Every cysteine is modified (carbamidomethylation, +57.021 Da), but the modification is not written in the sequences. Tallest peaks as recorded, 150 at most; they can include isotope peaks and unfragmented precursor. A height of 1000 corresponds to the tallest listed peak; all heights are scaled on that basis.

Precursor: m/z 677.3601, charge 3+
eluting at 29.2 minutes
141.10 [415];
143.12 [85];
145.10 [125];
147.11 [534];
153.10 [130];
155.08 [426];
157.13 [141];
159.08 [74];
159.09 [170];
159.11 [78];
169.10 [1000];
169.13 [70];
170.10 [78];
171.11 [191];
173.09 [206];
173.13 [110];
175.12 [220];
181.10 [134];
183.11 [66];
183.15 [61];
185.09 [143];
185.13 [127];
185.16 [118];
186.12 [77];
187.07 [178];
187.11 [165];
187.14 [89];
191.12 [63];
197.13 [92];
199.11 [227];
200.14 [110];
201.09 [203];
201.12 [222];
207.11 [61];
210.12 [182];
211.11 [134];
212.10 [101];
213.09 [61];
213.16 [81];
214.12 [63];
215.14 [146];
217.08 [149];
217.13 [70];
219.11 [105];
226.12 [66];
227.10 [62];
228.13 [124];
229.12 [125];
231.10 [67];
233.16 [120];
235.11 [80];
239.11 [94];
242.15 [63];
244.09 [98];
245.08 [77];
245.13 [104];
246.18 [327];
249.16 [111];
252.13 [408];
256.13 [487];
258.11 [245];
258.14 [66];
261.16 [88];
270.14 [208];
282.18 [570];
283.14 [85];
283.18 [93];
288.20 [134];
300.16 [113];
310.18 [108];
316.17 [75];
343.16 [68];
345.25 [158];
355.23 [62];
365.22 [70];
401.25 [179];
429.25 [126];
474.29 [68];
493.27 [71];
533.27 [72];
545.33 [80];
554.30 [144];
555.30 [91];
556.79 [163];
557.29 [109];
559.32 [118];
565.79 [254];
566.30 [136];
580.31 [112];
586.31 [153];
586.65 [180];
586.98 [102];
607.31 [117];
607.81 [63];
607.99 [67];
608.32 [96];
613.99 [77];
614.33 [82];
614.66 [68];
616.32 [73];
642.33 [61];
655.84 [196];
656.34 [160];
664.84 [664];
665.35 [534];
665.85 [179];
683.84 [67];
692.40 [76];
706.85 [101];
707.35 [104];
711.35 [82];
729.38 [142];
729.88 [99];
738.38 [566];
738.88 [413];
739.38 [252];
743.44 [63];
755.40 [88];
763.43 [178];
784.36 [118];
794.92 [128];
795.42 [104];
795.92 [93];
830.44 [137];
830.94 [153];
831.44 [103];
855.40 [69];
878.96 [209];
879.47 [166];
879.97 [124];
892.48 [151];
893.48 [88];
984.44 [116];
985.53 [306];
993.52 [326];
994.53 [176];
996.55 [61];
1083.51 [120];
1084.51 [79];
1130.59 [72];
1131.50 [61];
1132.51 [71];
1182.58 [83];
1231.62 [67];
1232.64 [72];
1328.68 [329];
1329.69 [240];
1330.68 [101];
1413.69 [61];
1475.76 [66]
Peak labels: {"145.10": "a2", "147.11": "y1", "155.08": "b2-H2O", "173.09": "b2", "173.13": "y3++", "246.18": "y2", "252.13": "internal TPA-H2O", "256.13": "b3-H2O", "270.14": "internal TPA", "282.18": "internal PAI", "283.18": "internal PAI 13C", "300.16": "internal TTP", "345.25": "y3", "429.25": "internal PAIF", "474.29": "y4", "545.33": "y5", "556.79": "y10-H2O++", "557.29": "y10-H2O++ 13C", "565.79": "y10++", "566.30": "y10++ 13C", "586.31": "y16+++", "586.65": "y16+++ 13C", "586.98": "y16+++ 13C2", "607.31": "y11-H2O++", "607.81": "y11-H2O++ 13C", "616.32": "y11++", "655.84": "y12-H2O++", "656.34": "y12-H2O++ 13C", "664.84": "y12++", "665.35": "y12++ 13C", "665.85": "y12++ 13C2", "692.40": "y6", "729.38": "y13-H2O++", "729.88": "y13-H2O++ 13C", "738.38": "y13++", "738.88": "y13++ 13C", "739.38": "y13++ 13C2", "763.43": "y7", "794.92": "y14++", "795.42": "y14++ 13C", "795.92": "y14++ 13C2", "830.44": "y15++", "830.94": "y15++ 13C", "831.44": "y15++ 13C2", "878.96": "y16++", "879.47": "y16++ 13C", "879.97": "y16++ 13C2", "892.48": "y8", "893.48": "y8 13C", "993.52": "y9", "994.53": "y9 13C", "1231.62": "y11", "1328.68": "y12", "1329.69": "y12 13C", "1330.68": "y12 13C2", "1475.76": "y13"}
Proposed peptide: ATTPAIFPTHTEAFAEVVK
Assignment confidence: 0.99
Modified residues: none | Calculated monoisotopic mass: 2029.0520 Da | Bonds covered: 17 of 18 | Protein: Acetate kinase (ackA, A0A329U974) | Position in protein: 50-68 | Precursor neutral mass: 2029.058 Da | Residues whose order the peaks leave open: A1-T2

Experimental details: The protease here was trypsin. Acquired on Q Exactive with HCD.